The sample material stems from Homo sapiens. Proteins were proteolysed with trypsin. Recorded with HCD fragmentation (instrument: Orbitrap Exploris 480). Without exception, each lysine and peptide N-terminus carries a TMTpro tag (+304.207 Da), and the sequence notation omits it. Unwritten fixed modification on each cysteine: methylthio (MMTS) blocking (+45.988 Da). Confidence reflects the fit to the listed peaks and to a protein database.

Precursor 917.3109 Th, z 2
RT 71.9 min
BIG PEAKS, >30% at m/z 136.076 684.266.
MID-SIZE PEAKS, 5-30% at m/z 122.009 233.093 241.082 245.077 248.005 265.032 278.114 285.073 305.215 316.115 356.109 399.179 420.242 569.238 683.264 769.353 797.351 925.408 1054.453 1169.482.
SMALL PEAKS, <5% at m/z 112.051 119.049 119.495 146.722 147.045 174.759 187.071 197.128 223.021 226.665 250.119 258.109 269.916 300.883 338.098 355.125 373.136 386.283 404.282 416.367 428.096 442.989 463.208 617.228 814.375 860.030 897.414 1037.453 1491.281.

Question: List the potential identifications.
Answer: DCDLQEDACYNC (99%)

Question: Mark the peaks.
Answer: 420.242 (b(1)); 569.238 (b(2)); 684.266 (b(3)); 797.351 (b(4)); 925.408 (b(5)); 1054.453 (b(6)); 1169.482 (b(7)); 265.032 (y(2)-NH3); 428.096 (y(3)-NH3); 769.353 (a(4)); 897.414 (a(5)); 187.071 (int(DA)); 245.077 (int(ED)); 250.119 (int(YN-CO)); 258.109 (int(QE)); 278.114 (int(YN)); 316.115 (int(EDA)); 355.125 (int(QED-H2O)); 373.136 (int(QED)); 136.076 (imm. Y); 305.215 (intact tag)